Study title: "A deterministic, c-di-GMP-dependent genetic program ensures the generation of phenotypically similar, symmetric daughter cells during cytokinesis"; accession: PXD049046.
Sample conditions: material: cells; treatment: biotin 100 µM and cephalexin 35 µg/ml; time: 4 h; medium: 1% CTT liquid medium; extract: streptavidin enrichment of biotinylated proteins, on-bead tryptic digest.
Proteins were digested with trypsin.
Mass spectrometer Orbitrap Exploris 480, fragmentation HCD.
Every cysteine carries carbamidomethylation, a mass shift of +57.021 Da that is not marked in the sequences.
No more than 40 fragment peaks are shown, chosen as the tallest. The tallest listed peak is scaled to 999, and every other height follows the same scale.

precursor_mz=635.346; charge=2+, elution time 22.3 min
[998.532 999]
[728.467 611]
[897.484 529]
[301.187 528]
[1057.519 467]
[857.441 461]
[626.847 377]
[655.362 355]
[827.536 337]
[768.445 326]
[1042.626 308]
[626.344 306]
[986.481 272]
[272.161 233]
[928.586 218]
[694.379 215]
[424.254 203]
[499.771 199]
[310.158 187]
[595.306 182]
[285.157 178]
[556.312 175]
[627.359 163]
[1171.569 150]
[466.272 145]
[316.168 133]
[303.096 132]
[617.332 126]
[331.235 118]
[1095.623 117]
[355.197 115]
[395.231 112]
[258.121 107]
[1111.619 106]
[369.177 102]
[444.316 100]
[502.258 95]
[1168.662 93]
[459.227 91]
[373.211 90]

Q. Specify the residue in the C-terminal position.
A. K (lysine).

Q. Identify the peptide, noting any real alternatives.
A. TGLTELK[+226.0776]GPK
Chance of being right: 0.90

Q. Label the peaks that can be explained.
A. 301.187 = y3, 655.362 = y4, 768.445 = y5, 897.484 = y6, 998.532 = y7, 499.771 = y7++, 1111.619 = y8, 556.312 = y8++, 272.161 = b3, 373.211 = b4, 502.258 = b5, 355.197 = b4-H2O, 626.344 = precursor-H2O++, 626.847 = precursor-H2O++ iso1

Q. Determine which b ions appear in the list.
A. b3, b4 and b5.